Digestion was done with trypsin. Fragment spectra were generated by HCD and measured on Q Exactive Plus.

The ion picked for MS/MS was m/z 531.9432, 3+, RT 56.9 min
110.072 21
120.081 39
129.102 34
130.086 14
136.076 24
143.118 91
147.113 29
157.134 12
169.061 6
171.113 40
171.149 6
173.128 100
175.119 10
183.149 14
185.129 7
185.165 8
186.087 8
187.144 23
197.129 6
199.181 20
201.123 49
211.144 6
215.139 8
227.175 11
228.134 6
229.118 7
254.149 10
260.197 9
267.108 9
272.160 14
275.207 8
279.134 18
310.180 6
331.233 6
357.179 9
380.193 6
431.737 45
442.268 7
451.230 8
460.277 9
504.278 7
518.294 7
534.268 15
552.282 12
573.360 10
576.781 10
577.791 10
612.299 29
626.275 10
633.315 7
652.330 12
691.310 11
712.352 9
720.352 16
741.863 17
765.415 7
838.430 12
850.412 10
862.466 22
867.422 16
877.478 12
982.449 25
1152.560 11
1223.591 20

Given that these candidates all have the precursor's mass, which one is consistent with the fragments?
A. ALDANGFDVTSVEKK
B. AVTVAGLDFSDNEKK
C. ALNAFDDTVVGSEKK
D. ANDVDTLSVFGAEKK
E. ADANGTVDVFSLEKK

Answer: B
Matched b and y ions stand at 3 for A, 15 for B, 3 for C, 3 for D and 2 for E.

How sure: 99%
Peak identities: 120.081 -> imm. F, 129.102 -> y1-H2O+, 130.086 -> y1-NH3+, 143.118 -> a2+, 147.113 -> y1+, 171.113 -> b2+, 228.134 -> int VAG, 254.149 -> b3-H2O+, 272.160 -> b3+, 275.207 -> y2+, 357.179 -> int AGLD, 442.268 -> b5+, 518.294 -> y4+, 576.781 -> y10++, 612.299 -> y11++, 633.315 -> y5+, 712.352 -> y13++, 720.352 -> y6+, 867.422 -> y7+, 982.449 -> y8+, 1152.560 -> y10+, 1223.591 -> y11+
Probably co-isolated: HEIATLNNQIEALK [z=3] - 260.197 -> y2+, 267.108 -> b2+, 331.233 -> y3+, 380.193 -> b3+, 451.230 -> b4+, 460.277 -> y4+, 573.360 -> y5+